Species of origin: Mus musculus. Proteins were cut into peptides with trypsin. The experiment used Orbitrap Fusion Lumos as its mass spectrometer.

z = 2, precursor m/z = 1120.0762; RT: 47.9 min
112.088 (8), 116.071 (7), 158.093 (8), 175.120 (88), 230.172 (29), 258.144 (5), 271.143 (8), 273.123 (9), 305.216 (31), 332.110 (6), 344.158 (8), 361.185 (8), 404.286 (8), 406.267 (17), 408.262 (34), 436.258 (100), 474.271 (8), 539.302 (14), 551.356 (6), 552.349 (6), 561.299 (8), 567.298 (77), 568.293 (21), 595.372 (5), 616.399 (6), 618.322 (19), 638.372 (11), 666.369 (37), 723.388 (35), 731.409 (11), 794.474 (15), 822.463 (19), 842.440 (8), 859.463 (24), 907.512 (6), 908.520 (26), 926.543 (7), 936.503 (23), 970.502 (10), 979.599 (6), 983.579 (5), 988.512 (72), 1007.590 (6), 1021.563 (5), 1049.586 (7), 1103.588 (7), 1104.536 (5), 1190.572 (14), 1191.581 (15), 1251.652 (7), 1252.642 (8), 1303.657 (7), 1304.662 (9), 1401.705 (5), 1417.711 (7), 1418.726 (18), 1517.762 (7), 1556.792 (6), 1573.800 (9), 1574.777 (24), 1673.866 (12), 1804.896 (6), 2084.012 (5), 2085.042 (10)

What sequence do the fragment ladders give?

Precursor record: m/z 1120.0762 | charge 2+ | neutral mass 2238.138 Da.

y ions, from the C-terminus, starting at water plus a proton (19.018):
y1 175.120: +156.102 = R
y? 361.185: +186.065 = tentatively W, or A + D, or E + G, order unknown
y? 474.271: +113.086 = L/I
y? 561.299: +87.028 = S
y? 618.322: +57.023 = G
y? 731.409: +113.087 = L/I
y? 859.463: +128.054 = Q
y? 988.512: +129.049 = E
y? 1190.572: +202.060 = tentatively A + M, or D + S, order unknown
y? 1303.657: +113.085 = L/I
y? 1417.711: +114.054 = N
y? 1573.800: +156.089 = tentatively R, or G + V, order unknown
Last y ion to MH+: 665.35 = a stretch of undetermined residues

b series | from N-terminus | start H+ (1.007):
b1 436.258: +435.251 = M with the terminal +304.21
b2 567.298: +131.040 = M
b3 666.369: +99.071 = V
b4 723.388: +57.019 = G
b5 822.463: +99.075 = V
b6 936.503: +114.040 = N
b7 1049.586: +113.083 = L/I
b9 1251.652: +202.066 = tentatively A + M, or D + S, order unknown

So far the sequence reads (tmtpro)-MMVGVNL(202.066 Da)EQLGSL(186.065 Da)R, with masses in place of the unread parts. Each L may be isoleucine.

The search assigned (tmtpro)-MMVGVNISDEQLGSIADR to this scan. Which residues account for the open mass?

202.066: SD, 202.059 by calculation
186.065: AD, 186.064 by calculation
Calculated mass 2238.131 Da; observed 2238.138 Da.

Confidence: 99%
Fragment matches: 436.258 [b1+] | 175.120 [y1+] | 567.298 [b2+] | 988.512 [y9+] | 666.369 [b3+] | 723.388 [b4+] | 408.262 [a1+] | 305.216 [intact tag] | 859.463 [y8+] | 936.503 [b6+] | 822.463 [b5+] | 618.322 [y6+] | 1191.581 [y11+ iso1] | 539.302 [a2+] | 1190.572 [y11+] | 638.372 [a3+] | 731.409 [y7+] | 970.502 [y9-H2O+] | 273.123 [y2-NH3+] | 1304.662 [y12+ iso1] | 1573.800 [y15+] | 112.088 [immonium R-NH3] | 474.271 [y4+] | 361.185 [y3+] | 158.093 [y1-NH3+] | 344.158 [y3-NH3+] | 561.299 [y5+] | 271.143 [internal GVN] | 842.440 [y8-NH3+] | 1303.657 [y12+] | 1251.652 [b9+] | 1417.711 [y13+] | 1049.586 [b7+] | 332.110 [internal SDE] | 258.144 [internal LGS]